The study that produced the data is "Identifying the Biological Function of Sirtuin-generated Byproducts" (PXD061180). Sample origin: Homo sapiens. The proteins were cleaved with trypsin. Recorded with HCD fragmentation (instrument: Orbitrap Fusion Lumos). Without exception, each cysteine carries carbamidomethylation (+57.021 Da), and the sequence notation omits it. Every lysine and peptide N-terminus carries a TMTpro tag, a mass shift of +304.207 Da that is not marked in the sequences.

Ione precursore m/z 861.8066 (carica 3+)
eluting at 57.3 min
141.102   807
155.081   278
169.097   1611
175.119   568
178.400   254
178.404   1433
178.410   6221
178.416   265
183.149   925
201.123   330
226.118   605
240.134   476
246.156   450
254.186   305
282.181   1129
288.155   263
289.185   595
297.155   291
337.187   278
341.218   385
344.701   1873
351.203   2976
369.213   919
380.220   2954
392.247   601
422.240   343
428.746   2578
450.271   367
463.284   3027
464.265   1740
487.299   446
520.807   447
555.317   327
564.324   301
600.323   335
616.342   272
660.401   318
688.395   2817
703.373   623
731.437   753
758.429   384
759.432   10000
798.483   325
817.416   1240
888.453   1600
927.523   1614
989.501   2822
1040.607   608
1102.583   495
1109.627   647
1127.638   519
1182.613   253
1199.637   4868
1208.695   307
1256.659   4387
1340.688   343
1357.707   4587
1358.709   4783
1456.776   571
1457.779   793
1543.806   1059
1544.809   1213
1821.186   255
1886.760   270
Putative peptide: SAPQAPALSVTGPITANSEQIAR [secure]
Elemental formula: C105[13C]7H188N30[15N]2O37
Precursor mass error: -0.3 ppm
Matched intensity: 70%
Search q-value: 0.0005
Protein: TOM1-like protein 2 (TOM1L2, Q6ZVM7)
Precursor neutral mass: 2582.398 Da
Order not fixed by the main ion series: P3-Q4, P6-A7, Q20-I21
Peak identities:
- 175.119: y1
- 246.156: y2
- 487.299: y4
- 616.342: y5
- 703.373: y6
- 817.416: y7
- 888.453: y8
- 989.501: y9
- 1102.583: y10
- 1199.637: y11
- 600.323: y11++
- 1256.659: y12
- 1357.707: y13
- 1456.776: y14
- 1543.806: y15
- 392.247: b1
- 463.284: b2
- 688.395: b4
- 759.432: b5
- 927.523: b7
- 1040.607: b8
- 1127.638: b9
- 1182.613: y11-NH3
- 1340.688: y13-NH3
- 1109.627: b9-H2O
- 1208.695: b10-H2O
- 660.401: a4
- 731.437: a5
- 141.102: int AP-CO
- 155.081: int GP
- 169.097: int AP
- 201.123: int LS
- 226.118: int PQ
- 240.134: int APA
- 282.181: int PAL
- 288.155: int SVT
- 297.155: int APQ
- 369.213: int PALS
- 1358.709: y13 M+1
- 1457.779: y14 M+1
- 1544.809: y15 M+1